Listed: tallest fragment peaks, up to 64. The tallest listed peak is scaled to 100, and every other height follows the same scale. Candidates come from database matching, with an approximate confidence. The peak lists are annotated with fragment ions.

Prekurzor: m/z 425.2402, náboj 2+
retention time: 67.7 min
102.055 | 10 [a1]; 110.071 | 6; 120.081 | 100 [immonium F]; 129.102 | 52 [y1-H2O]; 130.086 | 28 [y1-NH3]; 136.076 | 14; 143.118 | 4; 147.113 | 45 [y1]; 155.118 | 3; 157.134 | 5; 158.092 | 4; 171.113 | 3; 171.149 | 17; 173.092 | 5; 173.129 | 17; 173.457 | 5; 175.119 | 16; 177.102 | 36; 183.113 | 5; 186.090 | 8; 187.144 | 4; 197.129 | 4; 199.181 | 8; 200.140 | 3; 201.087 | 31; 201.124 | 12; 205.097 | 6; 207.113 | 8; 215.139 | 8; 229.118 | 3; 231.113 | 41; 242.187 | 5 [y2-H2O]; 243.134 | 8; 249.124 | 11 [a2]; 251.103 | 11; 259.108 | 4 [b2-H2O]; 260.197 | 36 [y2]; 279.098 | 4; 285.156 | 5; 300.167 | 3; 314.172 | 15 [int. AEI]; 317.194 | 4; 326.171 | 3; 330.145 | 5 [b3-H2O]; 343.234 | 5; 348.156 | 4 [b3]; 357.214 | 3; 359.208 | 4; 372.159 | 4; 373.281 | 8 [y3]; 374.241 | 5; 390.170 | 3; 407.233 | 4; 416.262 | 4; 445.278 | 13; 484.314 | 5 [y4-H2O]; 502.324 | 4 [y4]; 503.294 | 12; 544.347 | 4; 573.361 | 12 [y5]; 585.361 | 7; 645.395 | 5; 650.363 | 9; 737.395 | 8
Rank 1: EFAEIIK
Match confidence: 0.99
PTMs: none; Formula: C40H64N8O12; Explained intensity: 46%; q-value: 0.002; Protein's organism: Fusobacterium nucleatum; Order not shown by the fragments: E1-F2

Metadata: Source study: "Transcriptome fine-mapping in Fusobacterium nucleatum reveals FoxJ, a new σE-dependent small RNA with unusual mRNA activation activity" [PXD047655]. The sample under study is from Fusobacterium nucleatum subsp. nucleatum ATCC 23726. Experimental condition: strain: ATCC 23726; material: cells; genome: NZ_CP028109.1. Protease for the digest: trypsin. MS/MS on Orbitrap Fusion, fragmentation by HCD.